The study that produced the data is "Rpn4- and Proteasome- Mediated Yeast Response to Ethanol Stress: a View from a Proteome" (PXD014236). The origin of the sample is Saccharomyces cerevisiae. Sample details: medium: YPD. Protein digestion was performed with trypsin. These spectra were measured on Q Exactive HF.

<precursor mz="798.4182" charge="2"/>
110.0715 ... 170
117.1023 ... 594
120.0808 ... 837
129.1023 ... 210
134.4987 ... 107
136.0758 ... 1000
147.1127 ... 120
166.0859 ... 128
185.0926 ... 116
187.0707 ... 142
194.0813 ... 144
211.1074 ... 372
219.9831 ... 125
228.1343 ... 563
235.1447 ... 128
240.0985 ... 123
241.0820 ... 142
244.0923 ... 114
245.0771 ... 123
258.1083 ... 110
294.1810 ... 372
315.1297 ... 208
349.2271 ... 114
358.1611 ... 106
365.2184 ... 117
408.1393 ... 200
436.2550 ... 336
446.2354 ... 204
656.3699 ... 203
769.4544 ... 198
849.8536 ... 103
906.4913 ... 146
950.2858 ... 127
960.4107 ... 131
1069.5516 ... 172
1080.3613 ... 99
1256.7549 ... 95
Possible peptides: {"VQEGIYDELLAAFK": 0.99}
Chemical formula: C74H114N16O23
Error: -1.5 ppm
Bond coverage: 7 of 13
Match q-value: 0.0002
Source protein: Magnesium-activated aldehyde dehydrogenase, cytosolic (ALD6, P54115)
Location: 314-327
Taxon: Saccharomyces cerevisiae
Measured neutral mass: 1594.822 Da
Identified fragments: imm(F) 120.0808 | y(1)-H2O 129.1023 | imm(Y) 136.0758 | y(1) 147.1127 | int(EG) 187.0707 | b(2)-NH3 211.1074 | b(2) 228.1343 | int(QE-H2O) 240.0985 | int(DE) 245.0771 | int(QE) 258.1083 | y(2) 294.1810 | int(QEG) 315.1297 | int(DEL) 358.1611 | y(3) 365.2184 | int(YDE) 408.1393 | y(4) 436.2550 | y(8) 906.4913 | y(9) 1069.5516